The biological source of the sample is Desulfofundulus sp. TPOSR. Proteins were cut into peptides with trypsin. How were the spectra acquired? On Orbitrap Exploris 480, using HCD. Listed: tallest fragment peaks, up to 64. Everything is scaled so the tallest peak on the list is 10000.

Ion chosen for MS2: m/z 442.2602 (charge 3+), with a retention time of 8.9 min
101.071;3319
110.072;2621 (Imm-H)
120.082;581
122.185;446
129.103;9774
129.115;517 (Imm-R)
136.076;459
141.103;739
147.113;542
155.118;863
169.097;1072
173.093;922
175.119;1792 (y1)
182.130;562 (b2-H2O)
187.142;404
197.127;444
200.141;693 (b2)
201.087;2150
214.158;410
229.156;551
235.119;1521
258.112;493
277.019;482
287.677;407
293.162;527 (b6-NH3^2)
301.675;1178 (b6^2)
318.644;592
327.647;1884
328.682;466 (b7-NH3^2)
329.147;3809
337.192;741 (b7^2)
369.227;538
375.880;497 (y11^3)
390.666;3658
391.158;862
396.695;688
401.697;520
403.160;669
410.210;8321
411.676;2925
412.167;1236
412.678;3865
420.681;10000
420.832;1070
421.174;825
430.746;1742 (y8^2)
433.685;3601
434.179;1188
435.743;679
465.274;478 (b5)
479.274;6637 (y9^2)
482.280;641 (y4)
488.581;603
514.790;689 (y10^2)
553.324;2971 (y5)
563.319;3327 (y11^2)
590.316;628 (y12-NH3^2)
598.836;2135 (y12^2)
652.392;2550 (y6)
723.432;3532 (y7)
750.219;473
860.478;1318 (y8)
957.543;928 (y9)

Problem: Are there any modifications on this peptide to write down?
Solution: None to report.

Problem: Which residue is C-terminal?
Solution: Arginine, written R.

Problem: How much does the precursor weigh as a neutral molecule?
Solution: Using (m/z − 1.00728) × 3, the mass is 1323.759 Da.

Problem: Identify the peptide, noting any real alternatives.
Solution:
1) KAPAPHAVAGHLR, 99%